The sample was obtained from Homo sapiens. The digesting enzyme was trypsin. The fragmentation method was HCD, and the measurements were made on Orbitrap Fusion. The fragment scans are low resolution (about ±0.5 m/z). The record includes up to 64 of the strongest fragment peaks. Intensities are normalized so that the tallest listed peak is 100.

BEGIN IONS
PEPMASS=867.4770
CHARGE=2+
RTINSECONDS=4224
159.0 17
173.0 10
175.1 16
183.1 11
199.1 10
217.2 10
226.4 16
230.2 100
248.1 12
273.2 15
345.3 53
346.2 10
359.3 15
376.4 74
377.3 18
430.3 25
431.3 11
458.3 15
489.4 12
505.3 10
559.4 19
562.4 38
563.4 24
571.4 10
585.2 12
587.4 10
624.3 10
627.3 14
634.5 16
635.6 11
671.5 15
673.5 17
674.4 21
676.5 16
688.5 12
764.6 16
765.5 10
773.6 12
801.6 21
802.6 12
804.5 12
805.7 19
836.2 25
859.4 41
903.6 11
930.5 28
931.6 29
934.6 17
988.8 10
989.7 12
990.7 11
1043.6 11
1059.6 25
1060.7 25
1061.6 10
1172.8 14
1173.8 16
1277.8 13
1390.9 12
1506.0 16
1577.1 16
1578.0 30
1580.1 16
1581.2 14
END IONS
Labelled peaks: 376.4 is y1, 562.4 is y2, 804.5 is y4, 1061.6 is y6, 345.3 is b1, 458.3 is b2, 559.4 is b3, 673.5 is b4, 801.6 is b5, 930.5 is b6, 1059.6 is b7, 1172.8 is b8, 1043.6 is y6-H2O, 430.3 is a2, 859.4 is precursor-NH3++, 377.3 is y1 iso1, 802.6 is b5 iso1
Top hit: [+229.1629]-DITNQEELWK[+229.1629] - about even, 50%; else [+229.1629]-DITNQEEIWK[+229.1629] - about even, 50%
Neutral mass: 1732.939 Da